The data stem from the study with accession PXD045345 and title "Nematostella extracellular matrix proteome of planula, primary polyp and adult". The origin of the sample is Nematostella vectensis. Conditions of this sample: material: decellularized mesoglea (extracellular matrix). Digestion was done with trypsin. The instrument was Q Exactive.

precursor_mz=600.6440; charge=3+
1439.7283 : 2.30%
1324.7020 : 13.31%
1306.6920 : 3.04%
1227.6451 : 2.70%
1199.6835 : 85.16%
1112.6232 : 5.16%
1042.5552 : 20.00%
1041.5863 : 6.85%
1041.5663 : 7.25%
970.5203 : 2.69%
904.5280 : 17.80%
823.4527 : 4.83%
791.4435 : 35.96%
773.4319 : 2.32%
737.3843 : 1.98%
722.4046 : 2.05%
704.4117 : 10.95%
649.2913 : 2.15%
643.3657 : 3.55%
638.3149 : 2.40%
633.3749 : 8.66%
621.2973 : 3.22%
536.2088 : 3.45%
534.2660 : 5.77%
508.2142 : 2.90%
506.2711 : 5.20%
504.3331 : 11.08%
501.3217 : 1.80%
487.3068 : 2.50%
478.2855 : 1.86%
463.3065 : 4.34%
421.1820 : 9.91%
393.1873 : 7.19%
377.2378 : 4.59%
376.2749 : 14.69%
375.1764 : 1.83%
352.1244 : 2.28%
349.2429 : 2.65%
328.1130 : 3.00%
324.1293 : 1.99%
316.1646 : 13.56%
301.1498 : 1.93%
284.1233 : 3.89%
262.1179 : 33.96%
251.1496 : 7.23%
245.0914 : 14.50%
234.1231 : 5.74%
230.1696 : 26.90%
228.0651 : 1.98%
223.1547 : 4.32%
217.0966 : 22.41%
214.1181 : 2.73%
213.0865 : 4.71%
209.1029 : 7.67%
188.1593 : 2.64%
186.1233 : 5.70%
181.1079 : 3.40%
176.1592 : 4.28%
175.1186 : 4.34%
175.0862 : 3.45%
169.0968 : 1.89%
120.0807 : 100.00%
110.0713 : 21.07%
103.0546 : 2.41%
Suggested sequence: FNVDPDAHLSAEQK(+229.16) - 99%
Bonds covered: 12 of 13; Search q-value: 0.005; Organism: Nematostella vectensis; Neutral mass: 1798.910 Da; Stretches of unproven order: F1-N2
Annotated peaks: 376.2749 -> y1, 504.3331 -> y2, 633.3749 -> y3, 704.4117 -> y4, 791.4435 -> y5, 904.5280 -> y6, 1041.5863 -> y7, 1112.6232 -> y8, 1227.6451 -> y9, 1324.7020 -> y10, 1439.7283 -> y11, 262.1179 -> b2, 487.3068 -> y2-NH3, 773.4319 -> y5-H2O, 1306.6920 -> y10-H2O, 245.0914 -> b2-NH3, 234.1231 -> a2, 181.1079 -> internal-AH-CO, 186.1233 -> internal-NV-CO, 209.1029 -> internal-AH, 213.0865 -> internal-DP, 214.1181 -> internal-NV, 223.1547 -> internal-HL-CO, 251.1496 -> internal-HL, 284.1233 -> internal-PDA, 324.1293 -> internal-DAH, 328.1130 -> internal-DPD, 421.1820 -> internal-PDAH, 534.2660 -> internal-PDAHL, 621.2973 -> internal-PDAHLS, 110.0713 -> H immonium, 120.0807 -> F immonium, 230.1696 -> cleaved tag